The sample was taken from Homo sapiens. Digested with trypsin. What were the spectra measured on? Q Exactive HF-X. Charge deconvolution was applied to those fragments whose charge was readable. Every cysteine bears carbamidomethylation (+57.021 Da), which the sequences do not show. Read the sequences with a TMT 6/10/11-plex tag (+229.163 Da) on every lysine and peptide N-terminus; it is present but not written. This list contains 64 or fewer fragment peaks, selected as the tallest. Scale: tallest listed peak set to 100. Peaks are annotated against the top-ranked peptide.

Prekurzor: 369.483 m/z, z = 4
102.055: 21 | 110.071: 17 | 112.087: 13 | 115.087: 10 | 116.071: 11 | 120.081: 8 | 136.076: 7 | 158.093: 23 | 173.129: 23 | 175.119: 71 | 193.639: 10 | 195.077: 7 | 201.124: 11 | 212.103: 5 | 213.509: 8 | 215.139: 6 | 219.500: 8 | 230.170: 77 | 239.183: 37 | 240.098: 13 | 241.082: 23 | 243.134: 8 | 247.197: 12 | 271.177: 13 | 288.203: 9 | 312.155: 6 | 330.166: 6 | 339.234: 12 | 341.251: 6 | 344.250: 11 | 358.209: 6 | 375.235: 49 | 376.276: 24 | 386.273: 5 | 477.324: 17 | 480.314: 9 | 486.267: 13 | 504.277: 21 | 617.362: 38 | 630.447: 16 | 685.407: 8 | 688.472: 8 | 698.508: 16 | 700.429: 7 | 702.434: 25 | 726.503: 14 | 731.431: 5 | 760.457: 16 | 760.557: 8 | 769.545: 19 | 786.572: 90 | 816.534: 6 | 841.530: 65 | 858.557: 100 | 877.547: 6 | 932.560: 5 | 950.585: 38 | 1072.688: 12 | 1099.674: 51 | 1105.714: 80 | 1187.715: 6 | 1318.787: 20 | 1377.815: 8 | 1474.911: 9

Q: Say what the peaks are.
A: 175.119: y1 +R, 288.203: y2 +I, 375.235: y3 +S, 504.277: y4 +E, 617.362: y5 +I, 386.273: b1 +R, 193.639: b1++, 858.557: b3 +KD, 1187.715: b6 +IES, 158.093: y1-NH3, 271.177: y2-NH3, 358.209: y3-NH3, 486.267: y4-H2O, 726.503: b2-NH3, 841.530: b3-NH3, 477.324: b4-H2O++, 1474.911: p, 312.155: int. IES-H2O, 330.166: int. IES, 102.055: immonium E, 112.087: immonium R-NH3, 230.170: cleaved tag

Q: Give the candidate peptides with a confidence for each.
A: RKDIESIR
How sure: firm, 99%

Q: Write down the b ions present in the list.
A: b1, b3 and b6.

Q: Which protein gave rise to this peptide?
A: Aspartate--tRNA ligase, mitochondrial (DARS2, Q6PI48), residues 381 to 388.

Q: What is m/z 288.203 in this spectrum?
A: What appears at m/z 288.203 is y2, namely the last 2 residues (IR), charge 1+.